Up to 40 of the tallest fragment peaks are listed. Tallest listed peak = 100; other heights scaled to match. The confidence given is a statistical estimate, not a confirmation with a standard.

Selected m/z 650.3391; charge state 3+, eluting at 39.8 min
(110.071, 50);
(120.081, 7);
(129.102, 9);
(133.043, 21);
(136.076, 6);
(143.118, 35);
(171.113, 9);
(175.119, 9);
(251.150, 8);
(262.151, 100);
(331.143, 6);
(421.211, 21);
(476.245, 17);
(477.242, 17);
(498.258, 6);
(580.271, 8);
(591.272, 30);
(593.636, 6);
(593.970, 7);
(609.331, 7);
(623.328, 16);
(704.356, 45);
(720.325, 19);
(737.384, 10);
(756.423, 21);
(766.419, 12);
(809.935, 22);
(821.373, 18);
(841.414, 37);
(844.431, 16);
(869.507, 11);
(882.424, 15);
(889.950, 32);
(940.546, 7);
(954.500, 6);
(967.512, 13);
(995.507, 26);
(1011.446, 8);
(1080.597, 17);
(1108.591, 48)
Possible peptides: {"GLC(cam)SPRPNILHLDVDSR": "99%"}
Backbone bonds with an ion: 11 of 16 | Measured neutral mass: 1947.995 Da
Peak labels: 110.071 (H immonium), 133.043 (C(cam) immonium), 143.118 (a_2), 171.113 (b_2), 175.119 (y_1), 251.150 (int. LH), 262.151 (y_2), 331.143 (b_3), 421.211 (y_7^2), 476.245 (y_4), 498.258 (b_9^2), 591.272 (y_5), 593.636 (y_15^3), 593.970 (y_15^3 M+1), 623.328 (b_11^2), 704.356 (y_6), 737.384 (b_13^2), 766.419 (y_13^2), 809.935 (y_14^2), 841.414 (y_7), 844.431 (b_15^2), 882.424 (b_8), 889.950 (y_15^2), 954.500 (y_8), 967.512 (a_9), 995.507 (b_9), 1080.597 (a_10), 1108.591 (b_10)

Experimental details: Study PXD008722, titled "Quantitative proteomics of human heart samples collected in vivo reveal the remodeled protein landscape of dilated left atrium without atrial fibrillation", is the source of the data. The sample analysed here came from Homo sapiens. The sample: material: right atrium biopsy; clinical group: mitral valve regurgitation; fraction: 1. Cleaved with trypsin. MS instrument: Q Exactive | fragmentation: HCD.